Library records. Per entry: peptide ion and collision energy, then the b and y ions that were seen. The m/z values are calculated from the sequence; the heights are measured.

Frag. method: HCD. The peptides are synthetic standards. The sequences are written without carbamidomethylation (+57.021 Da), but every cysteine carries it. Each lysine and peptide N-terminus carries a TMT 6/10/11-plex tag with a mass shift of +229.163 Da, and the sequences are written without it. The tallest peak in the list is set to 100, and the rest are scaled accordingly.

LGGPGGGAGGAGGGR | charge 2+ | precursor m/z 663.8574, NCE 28
175.119/29 y1
343.254/100 b1
346.183/5 y4
400.276/39 b2
435.712/24 y12++
457.297/60 b3
531.263/9 y7
611.371/9 b5
659.322/14 y9
668.393/11 b6
716.343/10 y10
725.414/10 b7
796.451/10 b8
853.473/13 b9
870.418/48 y12
910.494/8 b10
927.439/25 y13
981.531/18 b11
984.461/81 y14
1038.553/12 b12
1152.596/12 b14

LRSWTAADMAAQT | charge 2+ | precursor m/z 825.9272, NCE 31
120.066/1 y1
248.124/9 y2
319.161/3 y3
343.254/3 b1
472.779/3 b6++
499.355/3 b2
508.298/5 b7++
565.811/100 b8++
631.332/42 b9++
666.850/82 b10++
702.369/60 b11++
766.398/60 b12++
873.514/3 b5
944.552/2 b6
1015.589/4 b7
1130.616/18 b8
1261.656/7 b9
1332.693/13 b10
1403.730/16 b11

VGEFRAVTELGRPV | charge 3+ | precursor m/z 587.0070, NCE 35
215.139/55 y2
329.239/10 b1
371.240/2 y3
386.260/7 b2
409.740/27 b5++
428.262/9 y4
445.258/5 b6++
494.793/5 b7++
515.303/85 b3
541.346/25 y5
545.316/4 b8++
609.838/35 b9++
622.859/100 y11++
662.371/7 b4
666.380/11 b10++
670.388/9 y6
687.380/1 y12++
694.890/18 b11++
715.891/14 y13++
771.436/25 y7
772.941/3 b12++
870.504/10 y8
941.541/13 y9

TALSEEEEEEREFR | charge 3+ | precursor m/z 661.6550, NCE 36
175.119/42 y1
226.119/2 y3++
304.169/35 y4++
322.187/100 y2
331.218/14 b1
368.690/51 y5++
402.255/30 b2
433.212/32 y6++
451.230/17 y3
497.733/41 y7++
515.339/42 b3
562.254/33 y8++
602.371/35 b4
607.331/5 y4
626.776/30 y9++
691.297/4 y10++
731.414/51 b5
734.813/14 y11++
736.374/5 y5
766.867/33 b11++
791.355/14 y12++
826.874/33 y13++
831.389/72 b12++
860.456/41 b6
865.416/3 y6
904.923/30 b13++
989.499/24 b7
994.459/2 y7
1118.542/12 b8
1123.501/1 y8
1247.584/10 b9
1376.627/4 b10
1468.619/1 y11